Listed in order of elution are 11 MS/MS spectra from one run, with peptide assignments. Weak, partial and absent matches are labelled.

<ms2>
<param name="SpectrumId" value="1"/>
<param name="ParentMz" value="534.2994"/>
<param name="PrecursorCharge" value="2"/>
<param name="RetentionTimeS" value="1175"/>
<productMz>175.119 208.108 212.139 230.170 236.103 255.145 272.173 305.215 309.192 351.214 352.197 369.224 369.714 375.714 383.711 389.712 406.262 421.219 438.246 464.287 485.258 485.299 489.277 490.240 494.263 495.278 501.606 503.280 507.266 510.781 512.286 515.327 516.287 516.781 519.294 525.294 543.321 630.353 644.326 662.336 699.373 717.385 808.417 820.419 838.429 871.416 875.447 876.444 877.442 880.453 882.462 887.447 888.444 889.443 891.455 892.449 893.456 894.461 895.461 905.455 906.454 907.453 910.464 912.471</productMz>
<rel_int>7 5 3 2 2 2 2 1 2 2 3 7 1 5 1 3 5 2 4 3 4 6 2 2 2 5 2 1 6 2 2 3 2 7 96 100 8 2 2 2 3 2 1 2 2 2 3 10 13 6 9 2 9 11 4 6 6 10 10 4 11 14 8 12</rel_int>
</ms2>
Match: [TMTpro]-THSS[Dehydrated]PPR
Posterior probability: 75%
Other possibilities: none of these (prob. 25%)
Explained peaks: 175.12 -> y1, 255.15 -> y2-NH3, 272.17 -> y2, 305.22 -> intact tag, 351.21 -> y3-H2O, 352.20 -> y3-NH3, 369.22 -> y3, 389.71 -> b5-H2O++, 406.26 -> b1, 421.22 -> y4-NH3, 438.25 -> y4, 507.27 -> y5-H2O, 515.33 -> a2, 525.29 -> p-H2O++, 543.32 -> b2, 630.35 -> b3, 644.33 -> y6-H2O, 662.34 -> y6, 699.37 -> b4

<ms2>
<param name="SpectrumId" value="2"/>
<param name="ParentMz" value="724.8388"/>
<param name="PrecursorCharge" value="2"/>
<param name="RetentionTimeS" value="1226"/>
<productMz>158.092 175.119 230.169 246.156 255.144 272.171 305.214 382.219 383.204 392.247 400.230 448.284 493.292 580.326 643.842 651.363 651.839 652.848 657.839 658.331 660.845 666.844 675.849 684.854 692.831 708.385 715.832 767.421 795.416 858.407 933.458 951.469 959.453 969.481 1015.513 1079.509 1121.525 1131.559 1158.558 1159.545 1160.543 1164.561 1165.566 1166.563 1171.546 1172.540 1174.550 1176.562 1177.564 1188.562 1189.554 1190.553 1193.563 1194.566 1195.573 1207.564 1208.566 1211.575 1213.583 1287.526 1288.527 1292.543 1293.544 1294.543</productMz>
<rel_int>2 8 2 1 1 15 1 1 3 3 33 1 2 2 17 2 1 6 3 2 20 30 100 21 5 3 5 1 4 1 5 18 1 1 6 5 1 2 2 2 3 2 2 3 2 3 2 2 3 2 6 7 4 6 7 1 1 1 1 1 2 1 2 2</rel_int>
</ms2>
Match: [TMTpro]-STSAGSSS[Phospho]PGAR
Posterior probability: 90%
Other possibilities: [TMTpro]-STSAGSS[Phospho]SPGAR (prob. 5%)
The fragments leave the site open.
Formula: C48[13C]7H95N16[15N]2O25P | Precursor mass error: +0.1 ppm | Protein match: Aspartyl/asparaginyl beta-hydroxylase (ASPH, Q12797) | Protein's organism: Homo sapiens
Explained peaks, assuming the first: 158.09 -> y1-NH3, 175.12 -> y1, 246.16 -> y2, 305.21 -> intact tag, 382.22 -> y4-H2O, 383.20 -> y4-NH3, 392.25 -> b1, 400.23 -> y4, 493.29 -> b2, 580.33 -> b3, 651.36 -> b4, 675.85 -> p-H3PO4++, 708.39 -> b5, 715.83 -> p-H2O++, 767.42 -> a6, 795.42 -> b6, 858.41 -> y10-H3PO4, 951.47 -> b8-H3PO4, 959.45 -> y11-H3PO4

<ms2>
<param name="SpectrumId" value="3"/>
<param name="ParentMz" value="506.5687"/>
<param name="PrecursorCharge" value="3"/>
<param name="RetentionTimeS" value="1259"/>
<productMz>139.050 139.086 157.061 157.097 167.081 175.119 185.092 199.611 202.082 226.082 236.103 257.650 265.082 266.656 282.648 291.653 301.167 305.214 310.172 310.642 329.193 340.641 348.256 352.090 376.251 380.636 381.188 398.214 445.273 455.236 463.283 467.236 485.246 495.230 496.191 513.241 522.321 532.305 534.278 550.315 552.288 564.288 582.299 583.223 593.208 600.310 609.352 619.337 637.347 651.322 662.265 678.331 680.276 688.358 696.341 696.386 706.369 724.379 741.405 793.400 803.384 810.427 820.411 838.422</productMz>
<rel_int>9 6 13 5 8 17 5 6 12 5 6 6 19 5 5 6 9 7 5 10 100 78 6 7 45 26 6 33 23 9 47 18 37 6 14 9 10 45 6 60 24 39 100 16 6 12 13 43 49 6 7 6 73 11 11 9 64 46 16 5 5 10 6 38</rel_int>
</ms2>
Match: [TMTpro]-ASSSSNPSS[Phospho]PGR
Posterior probability: 99%
Formula: C51[13C]7H98N17[15N]2O26P | Precursor mass error: -0.1 ppm | Protein match: Sister chromatid cohesion protein PDS5 homolog B (PDS5B, Q9NTI5) | Protein's organism: Homo sapiens
Explained peaks: 157.10 -> internal PS-CO, 167.08 -> internal PS-H2O, 175.12 -> y1, 185.09 -> internal PS, 199.61 -> y4-H3PO4++, 202.08 -> internal SN, 291.65 -> y6-H3PO4++, 305.21 -> intact tag, 329.19 -> y3, 340.64 -> y6++, 348.26 -> a1, 352.09 -> internal PSS[Phospho], 376.25 -> b1, 398.21 -> y4-H3PO4, 445.27 -> b2-H2O, 463.28 -> b2, 485.25 -> y5-H3PO4, 496.19 -> y4, 522.32 -> a3, 532.31 -> b3-H2O, 550.32 -> b3, 582.30 -> y6-H3PO4, 583.22 -> y5, 609.35 -> a4, 619.34 -> b4-H2O, 637.35 -> b4, 662.27 -> y6-H2O, 680.28 -> y6, 696.34 -> y7-H3PO4, 696.39 -> a5, 706.37 -> b5-H2O, 724.38 -> b5, 810.43 -> a6, 820.41 -> b6-H2O, 838.42 -> b6

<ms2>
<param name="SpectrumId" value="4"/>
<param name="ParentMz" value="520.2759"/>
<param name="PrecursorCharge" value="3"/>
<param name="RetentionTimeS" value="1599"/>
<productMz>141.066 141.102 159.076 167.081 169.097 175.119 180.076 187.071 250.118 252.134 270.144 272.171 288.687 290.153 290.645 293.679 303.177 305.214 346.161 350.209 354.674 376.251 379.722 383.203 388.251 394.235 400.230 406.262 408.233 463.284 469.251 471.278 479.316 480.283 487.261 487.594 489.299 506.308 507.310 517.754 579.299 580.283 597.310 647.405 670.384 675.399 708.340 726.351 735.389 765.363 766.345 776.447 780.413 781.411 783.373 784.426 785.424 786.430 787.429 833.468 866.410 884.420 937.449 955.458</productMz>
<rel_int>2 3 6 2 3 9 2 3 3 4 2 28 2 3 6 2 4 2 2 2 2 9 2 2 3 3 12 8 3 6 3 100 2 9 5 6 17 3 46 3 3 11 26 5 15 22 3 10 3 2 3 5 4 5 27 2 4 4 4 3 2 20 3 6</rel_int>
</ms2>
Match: [TMTpro]-TTPATGEQS[Dehydrated]PGAR
Posterior probability: 70%
Other possibilities: none of these (prob. 30%)
Explained peaks: 141.07 -> internal TG-H2O, 141.10 -> internal PA-CO, 159.08 -> internal TG, 167.08 -> internal S[Dehydrated]P, 169.10 -> internal PA, 175.12 -> y1, 187.07 -> internal GE, 252.13 -> internal TPA-H2O, 270.14 -> internal TPA, 290.15 -> y6-H2O++, 290.65 -> y6-NH3++, 303.18 -> y3, 305.21 -> intact tag, 354.67 -> y7-H2O++, 383.20 -> y4-NH3, 400.23 -> y4, 406.26 -> b1, 469.25 -> y5, 479.32 -> a2, 489.30 -> b2-H2O, 507.31 -> b2, 517.75 -> y11-H2O++, 579.30 -> y6-H2O, 580.28 -> y6-NH3, 597.31 -> y6, 647.41 -> a4, 675.40 -> b4, 708.34 -> y7-H2O, 726.35 -> y7, 765.36 -> y8-H2O, 766.35 -> y8-NH3, 776.45 -> b5, 783.37 -> y8, 833.47 -> b6, 866.41 -> y9-H2O, 884.42 -> y9, 937.45 -> y10-H2O, 955.46 -> y10

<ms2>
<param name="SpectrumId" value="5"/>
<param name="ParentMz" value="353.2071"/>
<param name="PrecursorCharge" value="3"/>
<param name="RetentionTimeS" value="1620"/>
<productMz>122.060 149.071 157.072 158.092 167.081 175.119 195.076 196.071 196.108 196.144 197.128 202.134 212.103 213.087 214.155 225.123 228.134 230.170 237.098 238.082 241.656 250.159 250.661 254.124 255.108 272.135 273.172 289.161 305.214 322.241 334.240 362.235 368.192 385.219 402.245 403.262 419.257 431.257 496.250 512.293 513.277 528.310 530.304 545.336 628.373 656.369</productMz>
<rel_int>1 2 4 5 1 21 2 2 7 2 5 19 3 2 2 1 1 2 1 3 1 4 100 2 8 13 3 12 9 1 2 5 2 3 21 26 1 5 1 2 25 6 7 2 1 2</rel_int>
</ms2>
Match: [TMTpro]-GS[Dehydrated]PQINR
Posterior probability: 90%
Formula: C39[13C]7H77N13[15N]2O13 | Precursor mass error: -0.6 ppm | Protein match: Transmembrane and coiled-coil domains protein 1 (TMCC1, O94876) | Protein's organism: Homo sapiens
Explained peaks: 149.07 -> internal S[Dehydrated]P-H2O, 158.09 -> y1-NH3, 167.08 -> internal S[Dehydrated]P, 175.12 -> y1, 228.13 -> internal IN, 272.14 -> y2-NH3, 289.16 -> y2, 305.21 -> intact tag, 334.24 -> a1, 362.24 -> b1, 385.22 -> y3-NH3, 402.25 -> y3, 403.26 -> a2, 431.26 -> b2, 512.29 -> y4-H2O, 513.28 -> y4-NH3, 528.31 -> b3, 530.30 -> y4, 628.37 -> a4, 656.37 -> b4

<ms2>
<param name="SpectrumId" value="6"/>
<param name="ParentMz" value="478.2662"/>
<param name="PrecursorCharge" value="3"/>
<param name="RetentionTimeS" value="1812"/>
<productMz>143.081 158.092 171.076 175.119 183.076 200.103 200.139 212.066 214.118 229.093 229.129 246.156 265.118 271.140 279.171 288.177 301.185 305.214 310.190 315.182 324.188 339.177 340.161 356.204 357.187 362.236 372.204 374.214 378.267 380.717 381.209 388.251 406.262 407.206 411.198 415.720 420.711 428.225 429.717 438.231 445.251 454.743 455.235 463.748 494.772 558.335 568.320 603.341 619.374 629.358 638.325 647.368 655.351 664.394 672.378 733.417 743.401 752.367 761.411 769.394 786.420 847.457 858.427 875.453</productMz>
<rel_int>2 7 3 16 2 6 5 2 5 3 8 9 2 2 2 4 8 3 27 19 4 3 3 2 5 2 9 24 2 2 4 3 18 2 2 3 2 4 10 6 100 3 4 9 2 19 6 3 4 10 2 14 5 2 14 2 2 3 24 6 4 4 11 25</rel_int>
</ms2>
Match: [TMTpro]-TAS[Dehydrated]TNNIAQAR
Posterior probability: 55%
Other possibilities: [TMTpro]-TAST[Dehydrated]NNIAQAR (prob. 30%); none of these (prob. 15%)
The fragments leave the site open.
Protein match: Guanine nucleotide-binding protein G(I)/G(S)/G(O) subunit gamma-12 (GNG12, Q9UBI6) | Protein's organism: Homo sapiens
Explained peaks, assuming the first: 143.08 -> internal S[Dehydrated]T-CO, 158.09 -> y1-NH3, 171.08 -> internal S[Dehydrated]T, 175.12 -> y1, 200.10 -> internal AQ, 229.09 -> internal NN, 229.13 -> y2-NH3, 246.16 -> y2, 271.14 -> internal AQA, 305.21 -> intact tag, 356.20 -> y3-H2O, 357.19 -> y3-NH3, 374.21 -> y3, 378.27 -> a1, 406.26 -> b1, 428.23 -> y4-NH3, 445.25 -> y4, 558.34 -> y5, 619.37 -> a4, 629.36 -> b4-H2O, 647.37 -> b4, 655.35 -> y6-NH3, 672.38 -> y6, 733.42 -> a5, 743.40 -> b5-H2O, 761.41 -> b5, 769.39 -> y7-NH3, 786.42 -> y7, 847.46 -> a6, 858.43 -> b6-NH3, 875.45 -> b6

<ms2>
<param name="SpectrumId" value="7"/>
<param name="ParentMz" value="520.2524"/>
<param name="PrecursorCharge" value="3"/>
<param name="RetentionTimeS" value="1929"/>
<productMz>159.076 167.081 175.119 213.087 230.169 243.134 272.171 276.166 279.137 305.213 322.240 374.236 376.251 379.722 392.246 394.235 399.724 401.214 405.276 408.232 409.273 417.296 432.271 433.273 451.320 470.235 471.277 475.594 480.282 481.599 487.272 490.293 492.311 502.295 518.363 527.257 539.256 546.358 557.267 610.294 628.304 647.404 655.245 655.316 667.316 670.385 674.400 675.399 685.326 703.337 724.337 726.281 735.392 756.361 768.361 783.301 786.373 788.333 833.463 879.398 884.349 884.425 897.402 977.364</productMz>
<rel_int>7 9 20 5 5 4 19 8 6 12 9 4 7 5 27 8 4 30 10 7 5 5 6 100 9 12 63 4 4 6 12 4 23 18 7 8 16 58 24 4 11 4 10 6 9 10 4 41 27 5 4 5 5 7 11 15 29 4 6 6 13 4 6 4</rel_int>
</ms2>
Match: [TMTpro]-QLETGASS[Phospho]PER
Posterior probability: 95%
Formula: C55[13C]7H105N16[15N]2O26P | Precursor mass error: -0.4 ppm | Protein match: Zinc finger and BTB domain-containing protein 20 (ZBTB20, Q9HC78) | Protein's organism: Homo sapiens
Explained peaks: 159.08 -> internal TG, 175.12 -> y1, 243.13 -> internal LE, 279.14 -> y5-H3PO4++, 305.21 -> intact tag, 401.21 -> y3, 405.28 -> a1, 433.27 -> b1, 470.24 -> y4-H3PO4, 518.36 -> a2, 546.36 -> b2, 557.27 -> y5-H3PO4, 628.30 -> y6-H3PO4, 647.40 -> a3, 655.25 -> y5, 675.40 -> b3, 685.33 -> y7-H3PO4, 726.28 -> y6, 783.30 -> y7, 786.37 -> y8-H3PO4, 833.46 -> b5, 884.35 -> y8

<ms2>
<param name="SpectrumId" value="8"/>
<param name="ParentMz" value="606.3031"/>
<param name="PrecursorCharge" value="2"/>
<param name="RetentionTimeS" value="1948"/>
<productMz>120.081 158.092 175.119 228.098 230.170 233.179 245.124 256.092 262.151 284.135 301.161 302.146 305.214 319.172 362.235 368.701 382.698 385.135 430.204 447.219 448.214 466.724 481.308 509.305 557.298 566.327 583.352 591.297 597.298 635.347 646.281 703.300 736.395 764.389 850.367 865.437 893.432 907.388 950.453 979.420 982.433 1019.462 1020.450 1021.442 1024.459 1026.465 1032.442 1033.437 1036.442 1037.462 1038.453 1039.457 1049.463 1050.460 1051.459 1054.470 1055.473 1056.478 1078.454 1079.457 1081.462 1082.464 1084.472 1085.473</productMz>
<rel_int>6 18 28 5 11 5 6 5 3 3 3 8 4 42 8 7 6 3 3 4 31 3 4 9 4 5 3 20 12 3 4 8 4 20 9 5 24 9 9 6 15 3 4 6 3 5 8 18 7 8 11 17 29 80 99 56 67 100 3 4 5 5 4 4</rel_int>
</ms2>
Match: [TMTpro]-GFGS[Dehydrated]EEGSR
Posterior probability: 85%
Other possibilities: [TMTpro]-GFGSE[Dehydrated]EGSR (prob. 5%)
The fragments leave the site open.
Formula: C45[13C]7H79N13[15N]2O18 | Precursor mass error: +1.1 ppm | Protein match: RNA-binding protein 8A (RBM8A, Q9Y5S9) | Protein's organism: Homo sapiens
Explained peaks, assuming the first: 120.08 -> immonium F, 158.09 -> y1-NH3, 175.12 -> y1, 245.12 -> y2-NH3, 256.09 -> internal GS[Dehydrated]E, 262.15 -> y2, 301.16 -> y3-H2O, 302.15 -> y3-NH3, 305.21 -> intact tag, 319.17 -> y3, 362.24 -> b1, 385.14 -> internal GS[Dehydrated]EE, 430.20 -> y4-H2O, 448.21 -> y4, 481.31 -> a2, 509.31 -> b2, 566.33 -> b3, 597.30 -> p-H2O++, 635.35 -> b4, 646.28 -> y6, 703.30 -> y7, 736.40 -> a5, 764.39 -> b5, 850.37 -> y8, 865.44 -> a6, 893.43 -> b6, 950.45 -> b7

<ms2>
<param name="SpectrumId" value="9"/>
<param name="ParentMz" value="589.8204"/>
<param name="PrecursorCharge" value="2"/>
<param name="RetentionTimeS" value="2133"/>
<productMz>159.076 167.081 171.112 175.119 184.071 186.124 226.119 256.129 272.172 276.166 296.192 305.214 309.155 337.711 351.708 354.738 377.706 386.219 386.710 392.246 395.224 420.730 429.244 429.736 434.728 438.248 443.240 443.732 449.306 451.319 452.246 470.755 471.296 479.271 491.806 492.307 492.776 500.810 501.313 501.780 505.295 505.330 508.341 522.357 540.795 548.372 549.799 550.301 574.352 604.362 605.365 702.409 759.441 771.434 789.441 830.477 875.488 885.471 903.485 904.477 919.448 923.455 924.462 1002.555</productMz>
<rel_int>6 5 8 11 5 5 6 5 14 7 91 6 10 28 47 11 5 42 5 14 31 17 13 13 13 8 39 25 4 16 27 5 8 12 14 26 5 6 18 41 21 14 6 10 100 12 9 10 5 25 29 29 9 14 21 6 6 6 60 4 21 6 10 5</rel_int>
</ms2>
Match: [TMTpro]-SLS[Dehydrated]QSNVAS
Posterior probability: 90%
Formula: C43[13C]7H84N12[15N]2O18 | Precursor mass error: -0.1 ppm | Protein match: Adenylate cyclase type 2 (ADCY2, Q08462) | Protein's organism: Homo sapiens
Explained peaks: 159.08 -> y2-H2O, 305.21 -> intact tag, 392.25 -> b1, 505.33 -> b2, 574.35 -> b3, 702.41 -> b4, 771.43 -> b5-H2O, 789.44 -> b5, 875.49 -> a6, 885.47 -> b6-H2O, 903.49 -> b6, 1002.56 -> b7

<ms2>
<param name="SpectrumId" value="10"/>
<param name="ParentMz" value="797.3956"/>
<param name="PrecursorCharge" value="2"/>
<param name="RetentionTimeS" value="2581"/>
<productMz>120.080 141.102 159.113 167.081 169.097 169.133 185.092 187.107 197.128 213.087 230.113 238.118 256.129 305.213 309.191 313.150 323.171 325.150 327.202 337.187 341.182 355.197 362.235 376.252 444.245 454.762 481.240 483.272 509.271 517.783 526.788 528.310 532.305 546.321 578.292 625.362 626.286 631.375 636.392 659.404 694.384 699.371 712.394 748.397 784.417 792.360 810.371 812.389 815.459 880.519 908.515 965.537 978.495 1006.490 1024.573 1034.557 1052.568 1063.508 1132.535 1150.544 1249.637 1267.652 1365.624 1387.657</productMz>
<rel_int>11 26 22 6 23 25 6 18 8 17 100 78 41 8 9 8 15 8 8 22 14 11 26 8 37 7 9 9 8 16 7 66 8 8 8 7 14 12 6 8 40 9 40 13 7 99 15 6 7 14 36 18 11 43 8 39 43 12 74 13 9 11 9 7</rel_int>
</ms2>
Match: [TMTpro]-GPS[Phospho]PSPVGSPASVA
Posterior probability: 90%
Formula: C60[13C]7H110N15[15N]2O25P | Precursor mass error: -0.3 ppm | Protein match: AT-rich interactive domain-containing protein 1A (ARID1A, O14497) | Protein's organism: Homo sapiens
Explained peaks: 141.10 -> internal PA-CO, 159.11 -> internal SV-CO, 167.08 -> internal PS-H2O, 169.10 -> internal PA, 169.13 -> internal PV-CO, 185.09 -> internal PS, 187.11 -> internal SV, 197.13 -> internal PV, 238.12 -> internal SPA-H2O, 256.13 -> internal SPA, 305.21 -> intact tag, 313.15 -> internal GSPA, 341.18 -> internal SPVG, 355.20 -> internal PASV, 362.24 -> b1, 444.25 -> y5, 509.27 -> internal PVGSPA, 528.31 -> b3-H3PO4, 625.36 -> b4-H3PO4, 626.29 -> b3, 712.39 -> b5-H3PO4, 784.42 -> y9, 792.36 -> b5-H2O, 810.37 -> b5, 908.52 -> b7-H3PO4, 965.54 -> b8-H3PO4, 978.50 -> a7, 1006.49 -> b7, 1052.57 -> b9-H3PO4, 1063.51 -> b8, 1132.54 -> b9-H2O, 1150.54 -> b9, 1387.66 -> b12-H2O

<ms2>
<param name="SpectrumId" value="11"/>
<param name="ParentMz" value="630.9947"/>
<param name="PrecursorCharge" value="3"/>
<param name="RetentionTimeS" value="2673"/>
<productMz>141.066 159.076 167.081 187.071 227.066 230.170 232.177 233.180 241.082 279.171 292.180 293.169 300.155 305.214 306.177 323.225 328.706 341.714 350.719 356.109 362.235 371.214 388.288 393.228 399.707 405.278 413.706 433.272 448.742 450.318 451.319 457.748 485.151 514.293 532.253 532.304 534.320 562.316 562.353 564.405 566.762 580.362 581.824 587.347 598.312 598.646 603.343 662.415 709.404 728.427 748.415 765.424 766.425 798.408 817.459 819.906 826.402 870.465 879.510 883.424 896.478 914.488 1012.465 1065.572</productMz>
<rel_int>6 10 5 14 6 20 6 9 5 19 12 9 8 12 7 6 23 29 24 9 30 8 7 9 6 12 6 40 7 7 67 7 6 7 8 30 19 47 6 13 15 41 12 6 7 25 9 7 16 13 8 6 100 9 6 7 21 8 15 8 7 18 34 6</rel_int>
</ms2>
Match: [TMTpro]-GTS[Phospho]PVGEIGEEK[TMTpro]
Posterior probability: 95%
Other possibilities: [TMTpro]-GT[Phospho]SPVGEIGEEK[TMTpro] (prob. 5%)
The fragments leave the site open.
Formula: C66[13C]14H134N15[15N]4O30P | Precursor mass error: -0.5 ppm | Protein match: Protein SON (SON, P18583) | Protein's organism: Homo sapiens
Explained peaks, assuming the first: 159.08 -> internal GE-CO, 187.07 -> internal GE, 300.16 -> internal GEI, 305.21 -> intact tag, 362.24 -> b1, 451.32 -> y1, 532.30 -> b3-H3PO4, 562.35 -> y2-H2O, 580.36 -> y2, 709.40 -> y3, 728.43 -> b5-H3PO4, 748.42 -> y4-H2O, 766.43 -> y4, 798.41 -> a5, 826.40 -> b5, 879.51 -> y5, 883.42 -> b6, 914.49 -> b7-H3PO4, 1012.47 -> b7, 1065.57 -> y7

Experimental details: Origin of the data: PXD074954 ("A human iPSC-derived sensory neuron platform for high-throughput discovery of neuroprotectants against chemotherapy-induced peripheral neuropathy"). The sample was obtained from Homo sapiens. The study builds a human iPSC-derived sensory neuron model of paclitaxel-induced axon degeneration and screens kinase inhibitors for neuroprotection, identifying STE20 kinases (MAP4K4, MINK1, TNIK) as targets. This dataset holds the 24 high-pH reversed-phase fractions of one TMTpro 18plex phosphoproteome multiplex, in which the compared conditions are mixed within each run. Experimental condition: run type: fraction series; extract: Fe-NTA phosphopeptide enrichment; fraction: 9. Proteolytic enzyme: trypsin. Spectra were acquired by HCD fragmentation; the instrument was Orbitrap Ascend.